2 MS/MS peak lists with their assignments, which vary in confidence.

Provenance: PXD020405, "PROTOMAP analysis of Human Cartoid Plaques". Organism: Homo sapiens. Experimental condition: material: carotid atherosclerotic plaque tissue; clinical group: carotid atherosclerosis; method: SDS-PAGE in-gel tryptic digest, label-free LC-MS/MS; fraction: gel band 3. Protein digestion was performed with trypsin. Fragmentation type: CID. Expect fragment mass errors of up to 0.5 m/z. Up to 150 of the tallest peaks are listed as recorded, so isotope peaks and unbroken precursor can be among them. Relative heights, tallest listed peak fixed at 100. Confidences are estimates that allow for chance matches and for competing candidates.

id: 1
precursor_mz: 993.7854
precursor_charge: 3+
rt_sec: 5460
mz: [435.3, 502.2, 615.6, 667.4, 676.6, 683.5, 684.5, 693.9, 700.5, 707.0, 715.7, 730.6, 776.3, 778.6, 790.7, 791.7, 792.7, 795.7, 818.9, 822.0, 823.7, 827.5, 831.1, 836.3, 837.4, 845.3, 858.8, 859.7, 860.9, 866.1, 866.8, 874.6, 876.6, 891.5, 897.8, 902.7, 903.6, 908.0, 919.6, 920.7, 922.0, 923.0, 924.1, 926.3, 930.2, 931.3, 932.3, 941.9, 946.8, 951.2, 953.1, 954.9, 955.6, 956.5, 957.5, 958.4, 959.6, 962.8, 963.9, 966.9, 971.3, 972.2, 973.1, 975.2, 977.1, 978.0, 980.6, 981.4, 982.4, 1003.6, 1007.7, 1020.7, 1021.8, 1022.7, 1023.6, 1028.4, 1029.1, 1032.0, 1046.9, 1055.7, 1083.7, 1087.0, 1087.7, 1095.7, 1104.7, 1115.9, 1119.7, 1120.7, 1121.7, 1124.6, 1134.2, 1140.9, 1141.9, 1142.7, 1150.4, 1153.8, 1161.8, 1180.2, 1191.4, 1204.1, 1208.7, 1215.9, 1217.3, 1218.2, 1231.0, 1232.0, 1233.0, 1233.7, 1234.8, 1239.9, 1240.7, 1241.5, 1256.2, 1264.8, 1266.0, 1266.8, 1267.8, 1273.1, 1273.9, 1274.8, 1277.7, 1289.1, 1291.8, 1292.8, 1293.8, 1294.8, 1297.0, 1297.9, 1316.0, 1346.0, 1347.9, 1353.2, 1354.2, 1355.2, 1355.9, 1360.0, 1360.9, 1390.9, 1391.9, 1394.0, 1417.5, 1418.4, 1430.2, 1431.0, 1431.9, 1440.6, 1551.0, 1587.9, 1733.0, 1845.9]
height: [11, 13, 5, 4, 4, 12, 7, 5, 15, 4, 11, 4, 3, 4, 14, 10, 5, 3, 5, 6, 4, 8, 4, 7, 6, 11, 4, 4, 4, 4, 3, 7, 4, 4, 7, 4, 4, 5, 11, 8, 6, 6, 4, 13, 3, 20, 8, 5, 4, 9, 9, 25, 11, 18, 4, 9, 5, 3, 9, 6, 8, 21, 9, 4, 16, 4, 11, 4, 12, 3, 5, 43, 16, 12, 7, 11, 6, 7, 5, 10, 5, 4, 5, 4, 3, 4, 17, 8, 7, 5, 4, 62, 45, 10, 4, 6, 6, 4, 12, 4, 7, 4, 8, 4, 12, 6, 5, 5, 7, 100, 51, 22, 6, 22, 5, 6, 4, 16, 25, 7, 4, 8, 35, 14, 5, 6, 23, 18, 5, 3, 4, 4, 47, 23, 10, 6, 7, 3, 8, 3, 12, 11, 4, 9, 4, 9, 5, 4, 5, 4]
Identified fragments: y3 435.3 | y5 676.6 | b6-NH3 683.5 | b6-NH3 M+1 684.5 | b6 700.5 | b13++ 715.7 | b14++ 795.7 | b15++ 845.3 | y7 919.6 | y7 M+1 920.7 | y16++ 926.3 | b17++ 931.3 | y25+++ 956.5 | b18++ 980.6 | y8-NH3 1003.6 | y8 1020.7 | y8 M+1 1021.8 | y18++ 1028.4 | b9-NH3 1055.7 | b20++ 1095.7 | y9 1119.7 | y9 M+1 1120.7 | y20++ 1140.9 | y21++ 1191.4 | y22-H2O++ 1231.0 | y10 1234.8 | y22++ 1239.9 | y11 1291.8 | y11 M+1 1292.8 | y23++ 1297.0 | y12 1390.9 | b25++ 1417.5
Call: LC[+57.0215]NNPTPQFGGKDC[+57.0215]VGDVTENQIC[+71.0371]NK
How sure: 90%
Not ruled out: none found
Modified residues: carbamidomethylation on C2, carbamidomethylation on C14 and propionamide on C24
Elemental formula: C122H195N37O44S3
Bonds covered: 18 of 25
Organism: Homo sapiens
Observed mass: 2978.334 Da

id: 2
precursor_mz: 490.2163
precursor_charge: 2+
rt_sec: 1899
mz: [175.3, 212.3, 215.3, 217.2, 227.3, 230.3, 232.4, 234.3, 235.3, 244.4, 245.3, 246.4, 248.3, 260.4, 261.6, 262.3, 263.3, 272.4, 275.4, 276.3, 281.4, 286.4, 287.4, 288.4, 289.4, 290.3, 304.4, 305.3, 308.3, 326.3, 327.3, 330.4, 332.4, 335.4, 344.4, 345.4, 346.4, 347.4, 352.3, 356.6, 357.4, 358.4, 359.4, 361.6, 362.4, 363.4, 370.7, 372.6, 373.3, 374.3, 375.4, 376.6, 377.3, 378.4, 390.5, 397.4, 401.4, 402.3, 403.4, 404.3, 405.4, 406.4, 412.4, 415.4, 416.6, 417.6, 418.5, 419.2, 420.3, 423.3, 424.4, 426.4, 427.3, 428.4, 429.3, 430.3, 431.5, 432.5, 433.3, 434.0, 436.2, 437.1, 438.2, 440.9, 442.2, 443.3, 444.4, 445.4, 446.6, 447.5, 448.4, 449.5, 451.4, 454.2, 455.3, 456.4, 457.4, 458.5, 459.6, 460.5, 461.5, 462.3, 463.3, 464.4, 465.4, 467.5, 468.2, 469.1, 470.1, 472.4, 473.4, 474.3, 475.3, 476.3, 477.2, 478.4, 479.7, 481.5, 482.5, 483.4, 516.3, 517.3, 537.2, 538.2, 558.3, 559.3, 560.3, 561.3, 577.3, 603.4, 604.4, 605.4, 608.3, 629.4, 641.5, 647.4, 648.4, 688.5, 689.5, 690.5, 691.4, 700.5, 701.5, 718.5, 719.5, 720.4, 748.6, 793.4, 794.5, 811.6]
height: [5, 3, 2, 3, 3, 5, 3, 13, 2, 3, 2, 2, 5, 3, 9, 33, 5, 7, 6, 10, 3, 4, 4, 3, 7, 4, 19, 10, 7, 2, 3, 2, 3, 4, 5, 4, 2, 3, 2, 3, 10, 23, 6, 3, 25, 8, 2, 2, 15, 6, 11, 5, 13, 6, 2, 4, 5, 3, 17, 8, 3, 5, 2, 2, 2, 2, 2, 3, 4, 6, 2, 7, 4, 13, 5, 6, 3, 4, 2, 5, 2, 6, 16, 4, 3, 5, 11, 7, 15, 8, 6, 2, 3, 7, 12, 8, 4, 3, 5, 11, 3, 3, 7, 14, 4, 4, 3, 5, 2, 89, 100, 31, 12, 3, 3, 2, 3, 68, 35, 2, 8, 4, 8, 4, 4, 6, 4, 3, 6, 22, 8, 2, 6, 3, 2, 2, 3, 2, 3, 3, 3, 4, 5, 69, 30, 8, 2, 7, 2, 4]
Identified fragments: y1 175.3 | a2 234.3 | b2 262.3 | y2 289.4 | b3 377.3 | y3 403.4 | b4 464.4 | b4 M+1 465.4 | p-H2O++ 481.5 | y4 516.3 | y5 603.4 | y5 M+1 604.4 | b6 691.4 | y6 718.5 | y6 M+1 719.5
Call: SC[+71.0371]DSLNNR
How sure: 75%
Not ruled out: none found
Observed mass: 978.418 Da